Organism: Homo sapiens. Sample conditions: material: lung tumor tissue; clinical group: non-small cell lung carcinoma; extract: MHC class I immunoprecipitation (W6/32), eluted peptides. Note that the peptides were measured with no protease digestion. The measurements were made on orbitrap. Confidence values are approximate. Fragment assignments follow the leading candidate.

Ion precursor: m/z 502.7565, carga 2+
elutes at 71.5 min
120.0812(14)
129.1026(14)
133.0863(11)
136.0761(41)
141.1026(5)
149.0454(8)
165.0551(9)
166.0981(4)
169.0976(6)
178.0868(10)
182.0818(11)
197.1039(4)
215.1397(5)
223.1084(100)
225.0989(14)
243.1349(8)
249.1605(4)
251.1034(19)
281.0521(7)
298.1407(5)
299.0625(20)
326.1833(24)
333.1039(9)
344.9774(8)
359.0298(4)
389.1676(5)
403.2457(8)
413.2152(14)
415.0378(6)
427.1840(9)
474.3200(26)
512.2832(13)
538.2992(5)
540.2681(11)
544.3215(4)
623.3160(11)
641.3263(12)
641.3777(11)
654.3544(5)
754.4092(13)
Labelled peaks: 136.08 -> immonium Y; 197.10 -> int(SH-CO); 215.14 -> int(IE-CO); 223.11 -> a2; 225.10 -> int(SH); 243.13 -> int(IE); 251.10 -> b2; 326.18 -> y3; 413.22 -> y4; 512.28 -> y5; 623.32 -> y6-H2O; 641.33 -> y6; 754.41 -> y7
Sequence: SYIEVSHGL
Reliability: firm, 99%
Other possibilities: none close
Theoretical neutral mass: 1003.4975 Da
Error: +1.0 ppm
Share of listed intensity explained: 53%
Cleavages seen: 5 of 8
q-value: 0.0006
Species: Homo sapiens
Neutral mass: 1003.498 Da
Order taken from the database: S1-Y2, H7-L9